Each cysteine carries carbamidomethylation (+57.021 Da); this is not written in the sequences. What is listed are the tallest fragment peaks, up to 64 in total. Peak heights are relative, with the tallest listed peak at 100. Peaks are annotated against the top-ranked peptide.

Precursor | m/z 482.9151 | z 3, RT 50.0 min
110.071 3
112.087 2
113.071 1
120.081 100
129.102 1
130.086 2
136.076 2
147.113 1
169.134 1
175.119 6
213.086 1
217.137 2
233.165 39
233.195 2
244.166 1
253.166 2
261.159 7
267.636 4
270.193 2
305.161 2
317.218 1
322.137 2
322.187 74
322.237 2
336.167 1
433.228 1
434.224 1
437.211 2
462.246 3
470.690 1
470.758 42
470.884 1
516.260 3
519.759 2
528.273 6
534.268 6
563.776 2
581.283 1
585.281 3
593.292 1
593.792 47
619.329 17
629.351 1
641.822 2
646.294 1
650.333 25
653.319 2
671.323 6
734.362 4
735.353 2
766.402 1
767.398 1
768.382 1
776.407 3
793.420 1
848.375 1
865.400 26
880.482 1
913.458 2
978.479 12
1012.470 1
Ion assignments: y1 = 175.119; y2 = 322.187; y3 = 437.211; y4 = 534.268; y4++ = 267.636; y5 = 671.323; y5++ = 336.167; y7++ = 470.758; y8++ = 528.273; y9++ = 593.792; y10++ = 650.333; b2 = 261.159; b6 = 776.407; b7 = 913.458; y2-NH3 = 305.161; y4-H2O = 516.260; y5-H2O = 653.319; y7-NH3++ = 462.246; y8-NH3++ = 519.759; y9-NH3++ = 585.281; y10-NH3++ = 641.822; a2 = 233.165; internal-PD = 213.086; internal-LR = 270.193; imm. H = 110.071; imm. R-NH3 = 112.087; imm. F = 120.081
Best match: FLMDLRHPDFR - confident, 99%
Chemical formula: C66H99N19O16S

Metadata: Species in the dataset: Homo sapiens and Mus musculus. Sample details: strain: C57BL/6; material: cerebellum; genotype: Sacs knockout; extract: whole tissue lysate (8 M urea); method: Orbitrap Exploris 480. The protein sample was treated with trypsin for digestion. These are HCD spectra.